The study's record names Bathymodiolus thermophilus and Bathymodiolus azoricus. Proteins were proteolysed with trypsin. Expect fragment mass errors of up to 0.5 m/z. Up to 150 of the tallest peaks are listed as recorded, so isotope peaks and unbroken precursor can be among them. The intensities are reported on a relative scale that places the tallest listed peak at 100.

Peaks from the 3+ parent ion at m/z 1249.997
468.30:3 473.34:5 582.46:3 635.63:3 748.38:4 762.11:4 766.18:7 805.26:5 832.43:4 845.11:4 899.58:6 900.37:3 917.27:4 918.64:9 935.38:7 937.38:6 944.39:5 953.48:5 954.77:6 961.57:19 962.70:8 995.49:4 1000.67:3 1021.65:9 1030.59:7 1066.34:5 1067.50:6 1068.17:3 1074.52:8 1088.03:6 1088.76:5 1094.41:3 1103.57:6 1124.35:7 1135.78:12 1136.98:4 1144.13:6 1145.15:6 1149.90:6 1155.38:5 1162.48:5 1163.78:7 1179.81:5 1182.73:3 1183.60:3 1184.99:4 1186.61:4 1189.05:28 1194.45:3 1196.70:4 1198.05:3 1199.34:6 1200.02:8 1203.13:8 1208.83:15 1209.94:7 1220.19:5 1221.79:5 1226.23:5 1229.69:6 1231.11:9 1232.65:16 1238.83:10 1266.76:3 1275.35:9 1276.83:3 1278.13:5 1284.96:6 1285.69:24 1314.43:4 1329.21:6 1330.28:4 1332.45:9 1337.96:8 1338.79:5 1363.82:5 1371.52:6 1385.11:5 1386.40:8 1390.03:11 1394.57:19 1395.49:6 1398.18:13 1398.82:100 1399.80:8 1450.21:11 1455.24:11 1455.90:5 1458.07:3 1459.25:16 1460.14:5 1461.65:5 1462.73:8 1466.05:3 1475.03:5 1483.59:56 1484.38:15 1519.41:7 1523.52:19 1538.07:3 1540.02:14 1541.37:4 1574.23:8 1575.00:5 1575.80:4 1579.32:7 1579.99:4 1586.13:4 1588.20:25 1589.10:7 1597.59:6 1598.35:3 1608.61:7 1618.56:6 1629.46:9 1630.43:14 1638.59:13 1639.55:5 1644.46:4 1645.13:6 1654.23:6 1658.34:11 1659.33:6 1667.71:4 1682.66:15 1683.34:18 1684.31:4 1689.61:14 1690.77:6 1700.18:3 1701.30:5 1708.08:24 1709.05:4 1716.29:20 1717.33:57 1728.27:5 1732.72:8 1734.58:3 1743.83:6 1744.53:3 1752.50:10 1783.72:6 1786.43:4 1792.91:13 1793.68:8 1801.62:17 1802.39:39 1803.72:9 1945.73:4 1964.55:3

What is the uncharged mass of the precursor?
3746.969 Da = 3 × (m/z − 1.00728).

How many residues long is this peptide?
The peptide has 35 residues.

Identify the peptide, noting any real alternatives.
AITVGNNLGLPEPALRDTLLDLEEEIEEETGVAVK
Est. probability: 0.99

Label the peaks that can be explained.
473.34 (y_5), 832.43 (y_8), 953.48 (b_10), 961.57 (y_9), 962.70 (y_9+i), 1074.52 (y_10), 1189.05 (y_33^3), 1208.83 (b_23^2), 1332.45 (y_12), 1337.96 (b_25^2), 1394.57 (b_26^2), 1398.18 (y_25^2), 1450.21 (b_27-NH3^2 or b_27-H2O^2), 1455.24 (y_26^2), 1459.25 (b_27^2), 1461.65 (y_13), 1483.59 (y_27^2), 1523.52 (b_28^2), 1540.02 (y_28^2), 1629.46 (b_30-H2O^2), 1638.59 (b_30^2), 1682.66 (y_31^2), 1689.61 (y_15), 1690.77 (y_15+i), 1716.29 (b_32^2), 1792.91 (b_34-NH3^2 or b_34-H2O^2), 1801.62 (b_34^2)

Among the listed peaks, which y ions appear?
y5, y8, y9, y10, y12, y13, y15, y25, y26, y27, y28, y31 and y33.

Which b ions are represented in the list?
b10, b23, b25, b26, b27, b28, b30, b32 and b34.

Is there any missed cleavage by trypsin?
The missed-cleavage count is 1, with no cut after R16.